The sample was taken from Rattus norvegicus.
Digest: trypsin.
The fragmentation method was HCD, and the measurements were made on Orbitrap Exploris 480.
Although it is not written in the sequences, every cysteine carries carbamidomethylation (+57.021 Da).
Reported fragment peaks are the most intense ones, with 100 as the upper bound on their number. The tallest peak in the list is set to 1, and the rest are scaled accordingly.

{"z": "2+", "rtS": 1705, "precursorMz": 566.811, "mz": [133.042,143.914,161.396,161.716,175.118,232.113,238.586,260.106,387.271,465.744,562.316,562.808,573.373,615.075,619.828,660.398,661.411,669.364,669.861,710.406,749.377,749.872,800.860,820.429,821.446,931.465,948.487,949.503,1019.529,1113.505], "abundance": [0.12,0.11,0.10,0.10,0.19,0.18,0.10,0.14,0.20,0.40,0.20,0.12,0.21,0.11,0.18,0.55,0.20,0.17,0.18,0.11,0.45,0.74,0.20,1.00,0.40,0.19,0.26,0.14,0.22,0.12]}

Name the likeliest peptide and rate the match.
{"LAQCSSVVIR": "99%"}

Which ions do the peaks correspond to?
133.042 [immonium C(cam)]; 175.118 [y1]; 387.271 [y3]; 465.744 [y8-H2O 2+]; 573.373 [y5]; 660.398 [y6]; 820.429 [y7]; 931.465 [y8-NH3]; 948.487 [y8]; 1019.529 [y9]

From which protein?
Diacylglycerol kinase beta (Dgkb, P49621), residues 737 to 746; number of other genes with the same peptide: 1.

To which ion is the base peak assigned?
m/z 820.429 is identified as y7, representing the last 7 residues (CSSVVIR), charge 1+.

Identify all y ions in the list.
y1, y3, y5, y6, y7, y8 and y9.